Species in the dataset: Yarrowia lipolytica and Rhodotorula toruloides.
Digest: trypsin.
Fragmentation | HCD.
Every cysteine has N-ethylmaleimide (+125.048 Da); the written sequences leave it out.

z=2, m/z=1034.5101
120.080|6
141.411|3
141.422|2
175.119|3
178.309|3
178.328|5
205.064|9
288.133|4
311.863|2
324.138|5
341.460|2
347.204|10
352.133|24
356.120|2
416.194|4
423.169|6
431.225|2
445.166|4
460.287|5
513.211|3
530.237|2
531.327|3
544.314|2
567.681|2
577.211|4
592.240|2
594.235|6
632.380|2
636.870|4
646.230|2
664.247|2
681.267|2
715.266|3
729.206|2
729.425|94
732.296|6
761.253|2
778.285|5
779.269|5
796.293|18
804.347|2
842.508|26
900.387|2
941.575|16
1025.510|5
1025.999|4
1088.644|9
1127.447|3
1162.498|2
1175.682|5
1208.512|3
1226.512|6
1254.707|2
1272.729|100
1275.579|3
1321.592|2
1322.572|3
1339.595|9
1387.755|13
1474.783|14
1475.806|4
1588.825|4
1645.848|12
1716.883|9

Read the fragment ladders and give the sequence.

The precursor ion at m/z 1034.5101 carries charge 2+, so its neutral mass is 2067.006 Da.

Here is the y series, read from the C-terminus and starting from water plus a proton (19.018):
y1 175.119: +156.101 = R
y3 347.204: +172.085 = maybe A + T; order not shown
y4 460.287: +113.083 = L/I
y5 531.327: +71.040 = A
y7 729.425: +198.098 = maybe P + T; order not shown
y8 842.508: +113.083 = L/I
y9 941.575: +99.067 = V
y10 1088.644: +147.069 = F
y11 1175.682: +87.038 = S
y12 1272.729: +97.047 = P
y13 1387.755: +115.026 = D
y14 1474.783: +87.028 = S
y15 1588.825: +114.042 = N
y16 1645.848: +57.023 = G
y17 1716.883: +71.035 = A
Going from the last y ion to the whole peptide (MH+): 351.13 = a gap (residues unknown)

With a proton (1.007) as the starting point, the b ladder from the N-terminus reads:
b2 205.064: +204.057 = maybe G + M(+15.99); order not shown
b3 352.133: +147.069 = F
b4 423.169: +71.036 = A
b6 594.235: +171.066 = maybe G + N; order not shown
b7 681.267: +87.032 = S
b8 796.293: +115.026 = D
b ion 1127.447: +331.154 = a gap (residues unknown)
b ion 1226.512: +99.065 = V
b ion 1339.595: +113.083 = L/I

Together the steps give (204.057 Da)FAGNSDPSFVL(198.098 Da)AL(172.085 Da)R, with each open stretch written as its mass. Read L as L or I.

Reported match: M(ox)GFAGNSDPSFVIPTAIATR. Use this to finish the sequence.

204.057 = M(ox)G (calculated 204.057)
198.098 = PT (calculated 198.100)
172.085 = AT (calculated 172.085)
Whole peptide: calculated 2067.010 Da, measured 2067.006.

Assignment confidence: very high, 99%
Assigned peaks: 120.08: imm(F); 175.12: y1; 205.06: b2; 288.13: b3-CH4SO; 324.14: a3; 347.20: y3; 352.13: b3; 416.19: b5-CH4SO; 423.17: b4; 460.29: y4; 530.24: b6-CH4SO; 531.33: y5; 544.31: int PSFVI; 577.21: b6-NH3; 594.24: b6; 636.87: y12++; 681.27: b7; 729.43: y7; 732.30: b8-CH4SO; 778.29: b8-H2O; 779.27: b8-NH3; 796.29: b8; 842.51: y8; 941.58: y9; 1025.51: p-H2O++; 1026.00: p-NH3++; 1088.64: y10; 1127.45: b11; 1175.68: y11; 1208.51: b12-H2O; 1226.51: b12; 1254.71: y12-H2O; 1272.73: y12; 1321.59: b13-H2O; 1322.57: b13-NH3; 1339.60: b13; 1387.76: y13; 1474.78: y14; 1588.83: y15; 1645.85: y16; 1716.88: y17